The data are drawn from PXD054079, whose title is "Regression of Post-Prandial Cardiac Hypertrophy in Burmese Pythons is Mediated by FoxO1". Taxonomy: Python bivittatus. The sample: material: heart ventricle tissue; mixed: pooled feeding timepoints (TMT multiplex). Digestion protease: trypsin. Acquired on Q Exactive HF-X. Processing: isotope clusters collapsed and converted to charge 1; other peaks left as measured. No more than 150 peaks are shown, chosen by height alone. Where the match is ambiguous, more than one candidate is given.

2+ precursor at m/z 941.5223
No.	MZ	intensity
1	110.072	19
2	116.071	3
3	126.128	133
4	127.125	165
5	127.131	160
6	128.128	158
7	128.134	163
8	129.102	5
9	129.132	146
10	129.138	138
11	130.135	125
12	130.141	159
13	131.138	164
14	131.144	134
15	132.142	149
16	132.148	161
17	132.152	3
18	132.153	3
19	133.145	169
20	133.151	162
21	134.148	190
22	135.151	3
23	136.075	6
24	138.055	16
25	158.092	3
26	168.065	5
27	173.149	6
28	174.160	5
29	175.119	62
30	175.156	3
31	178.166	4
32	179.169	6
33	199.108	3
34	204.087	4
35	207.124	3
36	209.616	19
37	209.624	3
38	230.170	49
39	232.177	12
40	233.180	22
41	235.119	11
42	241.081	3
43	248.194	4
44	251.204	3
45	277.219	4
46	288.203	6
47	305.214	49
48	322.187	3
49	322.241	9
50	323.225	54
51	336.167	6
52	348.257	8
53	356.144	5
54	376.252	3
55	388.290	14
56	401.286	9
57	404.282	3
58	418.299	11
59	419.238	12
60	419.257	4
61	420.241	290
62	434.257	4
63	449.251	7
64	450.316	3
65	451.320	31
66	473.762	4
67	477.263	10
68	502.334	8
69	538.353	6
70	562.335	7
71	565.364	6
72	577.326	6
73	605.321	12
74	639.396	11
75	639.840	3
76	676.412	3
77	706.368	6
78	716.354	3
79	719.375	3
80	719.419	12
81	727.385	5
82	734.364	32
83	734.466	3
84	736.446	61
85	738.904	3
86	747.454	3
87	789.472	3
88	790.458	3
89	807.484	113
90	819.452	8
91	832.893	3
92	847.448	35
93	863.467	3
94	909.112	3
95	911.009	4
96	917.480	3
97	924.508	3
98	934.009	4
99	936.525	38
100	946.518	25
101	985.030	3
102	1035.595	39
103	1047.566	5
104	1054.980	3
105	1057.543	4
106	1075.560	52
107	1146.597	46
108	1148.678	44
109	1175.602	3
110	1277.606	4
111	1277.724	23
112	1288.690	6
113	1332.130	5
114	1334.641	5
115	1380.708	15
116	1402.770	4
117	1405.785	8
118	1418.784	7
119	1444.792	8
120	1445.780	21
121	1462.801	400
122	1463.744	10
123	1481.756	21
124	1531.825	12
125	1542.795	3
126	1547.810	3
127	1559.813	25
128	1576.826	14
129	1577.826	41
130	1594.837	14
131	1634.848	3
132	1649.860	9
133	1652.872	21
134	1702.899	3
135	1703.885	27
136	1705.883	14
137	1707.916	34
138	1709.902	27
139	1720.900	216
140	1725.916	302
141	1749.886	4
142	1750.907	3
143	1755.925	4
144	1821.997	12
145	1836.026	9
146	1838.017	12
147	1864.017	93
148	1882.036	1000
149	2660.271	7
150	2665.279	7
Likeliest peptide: [TMTpro]-N[Deamidated]GQELVEAPHTLIR (0.99)
Chemical formula: C76[13C]7H137N21[15N]2O26; Precursor error: +1.1 ppm; Source protein: Obscurin-like protein 1 (OBSL1, A0A9F2R4A6); Species: Python bivittatus
Peak assignments:
mz,ion
1882.036,precursor
1462.801,y13
420.241,b1
134.148,reporter ion
133.145,reporter ion
127.125,reporter ion
131.138,reporter ion
128.134,reporter ion
133.151,reporter ion
132.148,reporter ion
127.131,reporter ion
130.141,reporter ion
128.128,reporter ion
132.142,reporter ion
129.132,reporter ion
129.138,reporter ion
131.144,reporter ion
126.128,reporter ion
130.135,reporter ion
807.484,y7
175.119,y1
736.446,y6
1075.560,b7
305.214,tag ion
1146.597,b8
1148.678,y10
1577.826,b12-NH3
1035.595,y9
936.525,y8
847.448,b5
1707.916,b13
734.364,b4
946.518,b6
1277.724,y11
1481.756,b11
1445.780,y13-NH3
110.072,immonium H
1380.708,b10
1576.826,b12-H2O
1594.837,b12
605.321,b3
719.419,y6-NH3
235.119,int(PH)
639.396,y5
477.263,b2
1463.744,b11-H2O
401.286,y3
1405.785,y12
502.334,y4
1444.792,y13-H2O
819.452,a5
449.251,int(PHTL)
562.335,int(PHTLI)
706.368,a4
336.167,int(PHT)
288.203,y2
577.326,a3
1047.566,a7
1057.543,b7-H2O
132.153,reporter ion
207.124,int(PH-CO)
158.092,y1-NH3
789.472,y7-H2O
135.151,reporter ion
132.152,reporter ion
716.354,b4-H2O
790.458,y7-NH3